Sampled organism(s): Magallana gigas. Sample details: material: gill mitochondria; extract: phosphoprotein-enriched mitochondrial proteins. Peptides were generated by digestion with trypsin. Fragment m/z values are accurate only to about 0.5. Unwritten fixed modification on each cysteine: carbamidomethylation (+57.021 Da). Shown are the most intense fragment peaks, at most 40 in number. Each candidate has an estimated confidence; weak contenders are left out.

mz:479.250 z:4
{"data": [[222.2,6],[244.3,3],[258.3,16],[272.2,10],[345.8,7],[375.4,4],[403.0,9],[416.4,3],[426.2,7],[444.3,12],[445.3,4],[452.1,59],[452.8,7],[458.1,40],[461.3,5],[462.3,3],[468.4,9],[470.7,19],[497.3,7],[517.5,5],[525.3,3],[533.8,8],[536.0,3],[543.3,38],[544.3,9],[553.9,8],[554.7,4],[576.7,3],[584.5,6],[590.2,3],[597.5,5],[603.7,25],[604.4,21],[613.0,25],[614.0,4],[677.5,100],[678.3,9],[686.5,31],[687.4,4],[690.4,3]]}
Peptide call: KIDSVFGTMADFDALRK
Assignment confidence: very high
Mods: none; Calculated monoisotopic mass: 1912.9717 Da; Explained intensity: 54%; Bond coverage: 5 of 16; From protein: Neutral and basic amino acid transport protein rBAT (CGI_10016534, K1Q253); Protein's organism: Magallana gigas; Order taken from the database: K1-S4, G7-T8, A10-K17
Annotated peaks: y12-H2O++ (677.5), y12+++ (458.1), b5 (543.3), y12++ (686.5), y11++ (613.0), b4 (444.3), b5++ (272.2), y8++ (468.4), b5 isotope (544.3), y9++ (533.8), b4-H2O (426.2), b4 isotope (445.3), b6 (690.4)